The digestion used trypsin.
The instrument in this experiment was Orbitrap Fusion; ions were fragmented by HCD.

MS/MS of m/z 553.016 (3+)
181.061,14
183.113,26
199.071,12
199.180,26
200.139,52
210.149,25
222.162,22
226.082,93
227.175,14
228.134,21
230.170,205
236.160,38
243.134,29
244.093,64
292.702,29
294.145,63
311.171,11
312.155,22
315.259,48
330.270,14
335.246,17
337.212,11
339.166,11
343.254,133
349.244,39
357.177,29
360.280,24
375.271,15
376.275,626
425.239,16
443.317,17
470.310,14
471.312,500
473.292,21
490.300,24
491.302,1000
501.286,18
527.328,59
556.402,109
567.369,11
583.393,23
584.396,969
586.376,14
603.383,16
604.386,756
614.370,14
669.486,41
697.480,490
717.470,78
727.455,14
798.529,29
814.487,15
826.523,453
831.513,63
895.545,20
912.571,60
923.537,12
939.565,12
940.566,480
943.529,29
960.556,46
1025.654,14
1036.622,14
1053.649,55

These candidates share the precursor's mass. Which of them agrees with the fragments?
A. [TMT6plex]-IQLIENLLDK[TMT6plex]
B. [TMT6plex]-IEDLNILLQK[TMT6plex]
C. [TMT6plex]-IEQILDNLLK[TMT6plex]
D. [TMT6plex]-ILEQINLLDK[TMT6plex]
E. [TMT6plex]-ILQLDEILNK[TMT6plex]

Select A ([TMT6plex]-IQLIENLLDK[TMT6plex]).

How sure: near certain
Peak identities: 491.302: y2, 584.396: b3, 604.386: y3, 376.275: y1, 471.312: b2, 697.480: b4, 940.566: b6, 826.523: b5, 230.170: intact tag, 343.254: b1, 556.402: a3, 226.082: EN-H2O internal, 717.470: y4, 244.093: EN internal, 831.513: y5, 912.571: a6, 1053.649: b7, 200.139: NL-CO internal, 315.259: a1, 960.556: y6, 669.486: a4, 357.177: IEN internal, 243.134: IE internal, 798.529: a5, 943.529: y6-NH3, 199.180: LI-CO internal, 473.292: y2-H2O, 228.134: NL internal, 443.317: a2, 814.487: y5-NH3, 1025.654: a7, 1036.622: b7-NH3, 586.376: y3-H2O, 227.175: LI internal, 923.537: b6-NH3, 339.166: IEN-H2O internal, 567.369: b3-NH3